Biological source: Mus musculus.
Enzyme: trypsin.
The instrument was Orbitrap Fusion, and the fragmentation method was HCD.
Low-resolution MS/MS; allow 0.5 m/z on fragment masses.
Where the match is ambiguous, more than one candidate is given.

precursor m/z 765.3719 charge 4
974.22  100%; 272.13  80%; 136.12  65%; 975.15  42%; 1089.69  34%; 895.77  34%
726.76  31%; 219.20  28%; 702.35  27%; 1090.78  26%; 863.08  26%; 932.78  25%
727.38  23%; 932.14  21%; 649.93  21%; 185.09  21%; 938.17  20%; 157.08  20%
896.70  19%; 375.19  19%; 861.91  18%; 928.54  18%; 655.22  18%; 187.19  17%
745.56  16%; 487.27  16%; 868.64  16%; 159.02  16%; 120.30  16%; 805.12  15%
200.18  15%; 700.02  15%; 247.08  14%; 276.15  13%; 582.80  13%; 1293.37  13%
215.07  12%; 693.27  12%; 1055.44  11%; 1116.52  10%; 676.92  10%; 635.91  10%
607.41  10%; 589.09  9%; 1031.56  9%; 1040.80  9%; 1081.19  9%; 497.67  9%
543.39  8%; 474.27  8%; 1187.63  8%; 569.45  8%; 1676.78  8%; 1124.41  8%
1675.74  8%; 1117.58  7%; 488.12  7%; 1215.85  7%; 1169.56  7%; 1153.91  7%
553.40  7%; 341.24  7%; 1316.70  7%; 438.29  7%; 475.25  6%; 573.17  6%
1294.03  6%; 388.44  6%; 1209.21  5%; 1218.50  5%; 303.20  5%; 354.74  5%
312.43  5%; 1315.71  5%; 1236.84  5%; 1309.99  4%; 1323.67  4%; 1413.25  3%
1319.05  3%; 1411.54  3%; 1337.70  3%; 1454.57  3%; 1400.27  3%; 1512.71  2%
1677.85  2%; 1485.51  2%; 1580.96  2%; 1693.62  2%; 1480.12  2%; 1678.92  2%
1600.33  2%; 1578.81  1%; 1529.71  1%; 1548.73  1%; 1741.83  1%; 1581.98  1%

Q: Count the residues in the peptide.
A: It has 27 residues.

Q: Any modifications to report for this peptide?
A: No reportable modification.

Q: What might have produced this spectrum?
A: VFQVDYEPPKMVSSEDNVEDALKGFSK
Match confidence: near certain
Competing matches: none close

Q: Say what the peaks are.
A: {"Y immonium": 136.12, "y20++": 1089.69, "y24+++": 895.77, "y13++ or y20+++": 726.76, "a2": 219.20, "y16++": 863.08, "y25+++": 938.17, "b3": 375.19, "y17++": 928.54, "F immonium": 120.30, "b2": 247.08, "y23++": 1293.37, "b5": 589.09, "y19++": 1040.80, "y9++": 497.67, "b4": 474.27, "b11-H2O": 1316.70, "y4": 438.29, "b25++": 1413.25}

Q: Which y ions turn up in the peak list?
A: y4, y9, y16, y17, y19, y20, y23, y24 and y25.

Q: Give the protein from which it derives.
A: Double zinc ribbon and ankyrin repeat-containing protein 1 (Dzank1, Q8C008), residues 99 to 125.

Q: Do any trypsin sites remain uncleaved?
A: Missed sites: 2, after K10 and K23.

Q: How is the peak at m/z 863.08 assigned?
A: For m/z 863.08, the assignment is y16++: the last 16 residues (VSSEDNVEDALKGFSK), charge 2+.